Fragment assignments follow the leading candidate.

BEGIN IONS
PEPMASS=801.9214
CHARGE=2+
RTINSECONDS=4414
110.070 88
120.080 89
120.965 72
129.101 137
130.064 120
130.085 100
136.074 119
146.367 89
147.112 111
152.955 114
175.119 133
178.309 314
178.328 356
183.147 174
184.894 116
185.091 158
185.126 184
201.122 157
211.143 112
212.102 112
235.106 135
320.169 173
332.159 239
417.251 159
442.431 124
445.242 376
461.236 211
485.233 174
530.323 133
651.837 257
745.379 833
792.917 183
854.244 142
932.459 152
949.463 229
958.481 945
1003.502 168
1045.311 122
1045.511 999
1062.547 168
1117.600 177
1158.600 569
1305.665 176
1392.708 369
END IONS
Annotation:
y1+ +K 147.112
y5+ 461.236
y11+ 1045.511
y12+ +I 1158.600
y13+ +F 1305.665
y14+ +S 1392.708
y15++ +P 745.379
b2+ +IP 211.143
b4+ +SF 445.242
b9+ 958.481
y1-H2O+ 129.101
y1-NH3+ 130.085
a2+ 183.147
a4+ 417.251
p-H2O++ 792.917
int(PS) 185.091
int(IA) 185.126
int(IS) 201.122
int(SF) 235.106
int(PSF) 332.159
immonium F 120.080
Plausible peptides:
  IPSFISPESIAAAGDK (99%)
Mods: none
Molecular formula: C72H115N17O24
Theoretical neutral mass: 1601.8301 Da
Precursor error: -1.1 ppm
Matched intensity: 64%
Backbone bonds with an ion: 8 of 15
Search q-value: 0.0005
Measured neutral mass: 1601.828 Da
Stretches of unproven order: S6-S9, I10-A11, A12-D15

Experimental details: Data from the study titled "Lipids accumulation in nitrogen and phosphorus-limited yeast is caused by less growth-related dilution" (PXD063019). Organisms in this study: Yarrowia lipolytica and Rhodotorula toruloides. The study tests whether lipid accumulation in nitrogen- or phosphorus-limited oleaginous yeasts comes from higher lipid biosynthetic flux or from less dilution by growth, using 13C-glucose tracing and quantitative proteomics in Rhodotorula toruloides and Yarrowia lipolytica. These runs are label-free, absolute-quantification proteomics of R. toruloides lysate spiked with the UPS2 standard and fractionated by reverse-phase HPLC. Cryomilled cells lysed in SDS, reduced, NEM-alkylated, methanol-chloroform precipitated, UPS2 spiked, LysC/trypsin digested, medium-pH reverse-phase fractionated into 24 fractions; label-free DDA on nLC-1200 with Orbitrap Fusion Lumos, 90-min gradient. Recorded for this sample: strain: IFO0880; material: cells; method: label-free data-dependent acquisition, Orbitrap Fusion Lumos. The protein sample was treated with trypsin for digestion. Fragmentation technique: HCD.